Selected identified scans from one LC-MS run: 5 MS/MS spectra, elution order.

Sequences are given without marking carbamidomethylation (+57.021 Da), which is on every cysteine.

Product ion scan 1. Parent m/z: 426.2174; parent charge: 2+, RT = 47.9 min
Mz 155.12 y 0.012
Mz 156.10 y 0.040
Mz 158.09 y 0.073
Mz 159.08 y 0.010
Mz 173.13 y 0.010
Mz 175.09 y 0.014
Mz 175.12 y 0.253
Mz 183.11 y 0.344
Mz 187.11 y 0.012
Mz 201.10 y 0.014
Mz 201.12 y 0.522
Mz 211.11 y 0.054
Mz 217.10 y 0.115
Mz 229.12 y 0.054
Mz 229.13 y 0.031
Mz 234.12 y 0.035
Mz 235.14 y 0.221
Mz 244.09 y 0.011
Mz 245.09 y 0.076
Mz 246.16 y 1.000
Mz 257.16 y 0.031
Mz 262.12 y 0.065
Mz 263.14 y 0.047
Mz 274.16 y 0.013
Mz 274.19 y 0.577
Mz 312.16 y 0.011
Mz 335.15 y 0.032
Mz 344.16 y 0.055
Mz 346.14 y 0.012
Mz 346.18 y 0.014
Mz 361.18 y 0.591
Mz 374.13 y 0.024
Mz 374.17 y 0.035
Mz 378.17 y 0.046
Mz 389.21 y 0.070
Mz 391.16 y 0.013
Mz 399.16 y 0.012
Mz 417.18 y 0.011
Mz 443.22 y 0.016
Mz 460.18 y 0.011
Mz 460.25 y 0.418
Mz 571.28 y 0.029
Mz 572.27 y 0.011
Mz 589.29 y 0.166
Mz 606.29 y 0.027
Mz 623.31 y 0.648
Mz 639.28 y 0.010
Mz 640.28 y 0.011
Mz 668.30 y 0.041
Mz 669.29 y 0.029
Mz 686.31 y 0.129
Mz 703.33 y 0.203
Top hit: EVYVDAR
Reliability: very high, 99%
Elemental formula: C37H58N10O13
Calculated monoisotopic mass: 850.4185 Da
Residues whose order the peaks leave open: E1-V2
Peak identities: [(175.12, "y1"), (246.16, "y2"), (361.18, "y3"), (460.25, "y4"), (623.31, "y5"), (312.16, "y5^2"), (229.12, "b2"), (158.09, "y1-17"), (229.13, "y2-17"), (344.16, "y3-17"), (443.22, "y4-17"), (606.29, "y5-17"), (211.11, "b2-18"), (374.17, "b3-18"), (201.12, "a2"), (235.14, "int VY-28"), (263.14, "int VY"), (378.17, "int YVD")]
Probably co-isolated: FNEADVR, 2+, precursor 425.71. Ions: b2 262.12, y2 274.19, y3 389.21, b3 391.16, y5 589.29, y6 703.33

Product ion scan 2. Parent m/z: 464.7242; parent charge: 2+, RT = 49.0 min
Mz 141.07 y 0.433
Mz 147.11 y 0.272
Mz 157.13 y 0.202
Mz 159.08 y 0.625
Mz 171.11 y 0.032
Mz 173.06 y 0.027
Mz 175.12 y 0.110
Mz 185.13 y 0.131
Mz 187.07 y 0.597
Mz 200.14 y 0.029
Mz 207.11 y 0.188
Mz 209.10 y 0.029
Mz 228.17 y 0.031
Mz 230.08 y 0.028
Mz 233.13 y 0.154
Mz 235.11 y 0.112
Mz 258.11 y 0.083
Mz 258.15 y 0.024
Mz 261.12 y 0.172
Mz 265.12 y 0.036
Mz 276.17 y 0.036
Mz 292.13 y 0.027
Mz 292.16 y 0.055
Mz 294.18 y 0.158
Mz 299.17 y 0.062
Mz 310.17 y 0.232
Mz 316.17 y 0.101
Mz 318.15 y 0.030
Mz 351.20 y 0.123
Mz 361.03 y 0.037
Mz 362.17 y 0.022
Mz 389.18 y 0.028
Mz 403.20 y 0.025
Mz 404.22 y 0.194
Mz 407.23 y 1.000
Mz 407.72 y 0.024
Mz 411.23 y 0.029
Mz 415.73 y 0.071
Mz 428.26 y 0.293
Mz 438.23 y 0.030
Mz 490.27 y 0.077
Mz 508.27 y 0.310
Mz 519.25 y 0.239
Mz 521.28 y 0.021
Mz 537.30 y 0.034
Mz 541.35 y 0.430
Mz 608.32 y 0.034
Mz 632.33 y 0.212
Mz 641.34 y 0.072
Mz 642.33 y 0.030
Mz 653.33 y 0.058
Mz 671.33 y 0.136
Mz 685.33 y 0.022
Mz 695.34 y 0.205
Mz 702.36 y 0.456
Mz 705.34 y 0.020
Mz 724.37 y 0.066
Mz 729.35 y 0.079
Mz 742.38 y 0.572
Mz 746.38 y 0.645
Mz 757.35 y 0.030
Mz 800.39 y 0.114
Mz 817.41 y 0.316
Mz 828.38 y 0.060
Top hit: GEAYTPYK
Reliability: very high, 99%
Elemental formula: C43H61N9O14
Calculated monoisotopic mass: 927.4338 Da
Residues whose order the peaks leave open: G1-E2
Peak identities: [(147.11, "y1"), (310.17, "y2"), (407.23, "y3"), (508.27, "y4"), (671.33, "y5"), (742.38, "y6"), (187.07, "b2"), (258.11, "b3"), (292.16, "y2-18"), (490.27, "y4-18"), (653.33, "y5-18"), (724.37, "y6-18"), (159.08, "a2"), (362.17, "int YTP")]

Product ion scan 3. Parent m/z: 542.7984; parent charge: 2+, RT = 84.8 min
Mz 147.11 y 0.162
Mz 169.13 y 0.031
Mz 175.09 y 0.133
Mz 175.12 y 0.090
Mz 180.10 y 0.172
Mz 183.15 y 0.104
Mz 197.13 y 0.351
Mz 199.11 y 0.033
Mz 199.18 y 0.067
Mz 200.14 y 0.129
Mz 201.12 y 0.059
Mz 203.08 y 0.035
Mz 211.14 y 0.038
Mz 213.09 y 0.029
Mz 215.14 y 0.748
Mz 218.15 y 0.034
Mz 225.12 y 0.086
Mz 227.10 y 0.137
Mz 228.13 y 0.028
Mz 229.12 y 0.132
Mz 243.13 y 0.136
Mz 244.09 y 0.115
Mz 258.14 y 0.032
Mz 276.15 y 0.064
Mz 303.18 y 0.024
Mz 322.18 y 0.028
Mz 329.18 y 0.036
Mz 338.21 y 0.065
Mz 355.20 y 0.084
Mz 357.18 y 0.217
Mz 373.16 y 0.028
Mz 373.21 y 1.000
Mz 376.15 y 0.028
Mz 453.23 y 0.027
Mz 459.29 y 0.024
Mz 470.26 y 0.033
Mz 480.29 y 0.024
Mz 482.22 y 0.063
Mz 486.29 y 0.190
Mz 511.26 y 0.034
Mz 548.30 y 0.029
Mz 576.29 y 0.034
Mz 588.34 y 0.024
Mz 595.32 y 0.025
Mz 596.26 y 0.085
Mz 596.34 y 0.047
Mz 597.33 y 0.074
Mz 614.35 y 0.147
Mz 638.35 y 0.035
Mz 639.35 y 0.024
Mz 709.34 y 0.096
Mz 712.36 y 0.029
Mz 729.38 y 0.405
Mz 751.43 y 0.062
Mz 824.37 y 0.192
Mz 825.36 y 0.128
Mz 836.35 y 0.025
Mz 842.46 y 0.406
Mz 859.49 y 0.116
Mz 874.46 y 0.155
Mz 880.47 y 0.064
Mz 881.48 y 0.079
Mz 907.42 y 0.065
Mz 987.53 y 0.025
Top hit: EILDQLPEK
Reliability: very high, 99%
Elemental formula: C48H81N11O17
Calculated monoisotopic mass: 1083.5812 Da
Residues whose order the peaks leave open: E1-I2
Peak identities: [(147.11, "y1"), (276.15, "y2"), (373.21, "y3"), (486.29, "y4"), (614.35, "y5"), (729.38, "y6"), (842.46, "y7"), (243.13, "b2"), (258.14, "y2-18"), (355.20, "y3-18"), (596.34, "y5-18"), (597.33, "y5-17"), (225.12, "b2-18"), (338.21, "b3-18"), (453.23, "b4-18"), (215.14, "a2"), (183.15, "int LP-28"), (199.11, "int PE-28"), (201.12, "int LD-28"), (211.14, "int LP"), (227.10, "int PE"), (229.12, "int LD"), (244.09, "int DQ"), (357.18, "int LDQ")]

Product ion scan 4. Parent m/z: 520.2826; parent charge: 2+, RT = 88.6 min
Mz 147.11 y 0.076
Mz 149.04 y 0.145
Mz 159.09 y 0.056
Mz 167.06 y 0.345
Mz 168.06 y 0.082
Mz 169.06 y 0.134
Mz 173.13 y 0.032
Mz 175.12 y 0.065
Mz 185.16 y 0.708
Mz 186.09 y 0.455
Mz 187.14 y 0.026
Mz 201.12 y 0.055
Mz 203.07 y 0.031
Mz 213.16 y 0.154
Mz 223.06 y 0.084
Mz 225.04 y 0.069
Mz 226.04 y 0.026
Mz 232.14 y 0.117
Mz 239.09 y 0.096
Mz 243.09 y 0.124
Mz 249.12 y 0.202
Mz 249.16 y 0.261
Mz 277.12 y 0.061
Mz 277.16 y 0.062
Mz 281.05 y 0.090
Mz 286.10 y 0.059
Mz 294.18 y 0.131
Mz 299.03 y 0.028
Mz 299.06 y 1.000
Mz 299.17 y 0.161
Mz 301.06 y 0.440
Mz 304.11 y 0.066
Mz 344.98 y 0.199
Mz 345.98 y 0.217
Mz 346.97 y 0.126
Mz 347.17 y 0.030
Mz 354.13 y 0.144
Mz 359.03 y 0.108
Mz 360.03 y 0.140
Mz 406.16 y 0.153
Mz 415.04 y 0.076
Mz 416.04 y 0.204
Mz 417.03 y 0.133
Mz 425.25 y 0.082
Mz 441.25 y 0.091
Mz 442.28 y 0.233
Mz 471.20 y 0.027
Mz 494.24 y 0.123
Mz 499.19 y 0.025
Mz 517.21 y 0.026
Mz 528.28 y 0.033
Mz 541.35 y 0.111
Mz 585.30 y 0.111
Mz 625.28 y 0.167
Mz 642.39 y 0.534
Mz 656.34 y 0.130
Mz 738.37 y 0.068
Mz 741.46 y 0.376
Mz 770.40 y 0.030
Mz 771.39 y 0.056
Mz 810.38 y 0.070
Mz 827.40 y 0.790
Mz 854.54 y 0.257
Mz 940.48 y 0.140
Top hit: VIGNAGSFFK
Reliability: very high, 99%
Elemental formula: C49H74N12O13
Calculated monoisotopic mass: 1038.5498 Da
Residues whose order the peaks leave open: G3-N4
Peak identities: [(147.11, "y1"), (294.18, "y2"), (441.25, "y3"), (528.28, "y4"), (585.30, "y5"), (656.34, "y6"), (827.40, "y8"), (940.48, "y9"), (213.16, "b2"), (277.16, "y2-17"), (810.38, "y8-17"), (185.16, "a2")]

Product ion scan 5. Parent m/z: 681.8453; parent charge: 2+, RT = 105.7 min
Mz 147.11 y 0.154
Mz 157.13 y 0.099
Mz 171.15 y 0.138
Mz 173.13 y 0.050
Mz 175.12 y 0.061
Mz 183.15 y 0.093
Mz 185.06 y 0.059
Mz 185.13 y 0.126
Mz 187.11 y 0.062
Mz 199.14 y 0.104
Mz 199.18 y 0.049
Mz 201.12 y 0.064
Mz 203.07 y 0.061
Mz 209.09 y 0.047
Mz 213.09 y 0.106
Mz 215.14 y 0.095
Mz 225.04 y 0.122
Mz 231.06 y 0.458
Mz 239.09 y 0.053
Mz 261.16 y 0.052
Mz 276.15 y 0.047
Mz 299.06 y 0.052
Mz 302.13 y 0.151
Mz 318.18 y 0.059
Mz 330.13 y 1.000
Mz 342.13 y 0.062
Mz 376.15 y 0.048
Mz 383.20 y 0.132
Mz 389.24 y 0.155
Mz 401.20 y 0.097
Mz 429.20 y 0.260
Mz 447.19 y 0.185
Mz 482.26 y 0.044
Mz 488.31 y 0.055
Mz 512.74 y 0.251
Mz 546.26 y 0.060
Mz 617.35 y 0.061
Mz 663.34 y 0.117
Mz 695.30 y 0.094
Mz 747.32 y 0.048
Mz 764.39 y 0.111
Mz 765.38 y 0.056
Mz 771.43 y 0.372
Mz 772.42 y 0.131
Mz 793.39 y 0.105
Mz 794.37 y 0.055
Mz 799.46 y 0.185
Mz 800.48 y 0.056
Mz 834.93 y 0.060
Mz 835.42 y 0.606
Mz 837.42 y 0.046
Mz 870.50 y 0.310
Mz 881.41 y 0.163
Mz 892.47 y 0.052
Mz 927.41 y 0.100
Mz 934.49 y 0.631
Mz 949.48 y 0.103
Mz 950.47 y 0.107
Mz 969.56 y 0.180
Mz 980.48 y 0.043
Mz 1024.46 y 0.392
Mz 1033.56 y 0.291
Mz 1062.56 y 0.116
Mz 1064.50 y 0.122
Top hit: DDVVVAM[Oxidation]EVLEK
Reliability: very high, 99%
Elemental formula: C58H99N13O22S
Calculated monoisotopic mass: 1361.6748 Da
Residues whose order the peaks leave open: none
Peak identities: [(147.11, "y1"), (276.15, "y2"), (389.24, "y3"), (488.31, "y4"), (617.35, "y5"), (764.39, "y6"), (835.42, "y7"), (934.49, "y8"), (1033.56, "y9"), (231.06, "b2"), (330.13, "b3"), (429.20, "b4"), (771.43, "y7-64"), (870.50, "y8-64"), (969.56, "y9-64"), (203.07, "a2"), (302.13, "a3"), (401.20, "a4"), (171.15, "int VV-28"), (199.14, "int VV"), (376.15, "int M[Oxidation]EV"), (447.19, "int VAM[Oxidation]E")]

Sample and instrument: Conditions of this sample: organism: Bdellovibrio bacteriovorus; material: cells; extract: whole cell extract; method: Q Exactive, HCD, 120 min gradient. Digest: trypsin. Fragmentation type: HCD.